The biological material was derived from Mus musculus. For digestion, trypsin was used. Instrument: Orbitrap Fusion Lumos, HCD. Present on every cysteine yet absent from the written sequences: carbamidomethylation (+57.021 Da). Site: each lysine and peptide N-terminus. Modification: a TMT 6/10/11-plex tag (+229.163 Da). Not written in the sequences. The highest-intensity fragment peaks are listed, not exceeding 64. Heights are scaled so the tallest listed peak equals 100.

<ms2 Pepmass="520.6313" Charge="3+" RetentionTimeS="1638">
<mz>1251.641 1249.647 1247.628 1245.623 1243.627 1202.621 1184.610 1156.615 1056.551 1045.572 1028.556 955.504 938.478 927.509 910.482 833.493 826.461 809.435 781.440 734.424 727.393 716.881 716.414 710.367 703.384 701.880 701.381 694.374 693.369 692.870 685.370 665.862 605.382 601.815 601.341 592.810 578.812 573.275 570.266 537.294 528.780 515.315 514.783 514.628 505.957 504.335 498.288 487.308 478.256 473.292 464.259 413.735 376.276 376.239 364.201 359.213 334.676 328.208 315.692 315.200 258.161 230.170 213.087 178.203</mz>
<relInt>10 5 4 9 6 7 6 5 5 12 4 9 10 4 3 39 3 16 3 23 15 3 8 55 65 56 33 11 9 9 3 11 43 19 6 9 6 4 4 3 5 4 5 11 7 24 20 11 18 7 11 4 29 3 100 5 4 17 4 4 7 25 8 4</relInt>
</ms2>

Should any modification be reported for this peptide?
No, nothing to report.

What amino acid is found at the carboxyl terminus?
That is lysine (K).

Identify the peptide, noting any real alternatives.
ERPDVETQK
Match confidence: 99%

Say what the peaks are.
mz,ion
376.276,y1
504.335,y2
605.382,y3
734.424,y4
833.493,y5
1045.572,y7
601.341,y8(2+)
359.213,b1
515.315,b2
258.161,b2(2+)
727.393,b4
364.201,b4(2+)
826.461,b5
413.735,b5(2+)
955.504,b6
478.256,b6(2+)
1056.551,b7
528.780,b7(2+)
1184.610,b8
592.810,b8(2+)
487.308,y2-NH3
716.414,y4-H2O
498.288,b2-NH3
710.367,b4-NH3
809.435,b5-NH3
938.478,b6-NH3
927.509,a6
1028.556,a7
1156.615,a8
514.628,parent-H2O(3+)
213.087,internal-PD
230.170,cleaved tag

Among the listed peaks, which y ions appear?
y1, y2, y3, y4, y5, y7 and y8.

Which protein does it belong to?
Ubiquitin carboxyl-terminal hydrolase 4 (Usp4, P35123), residues 9 to 17.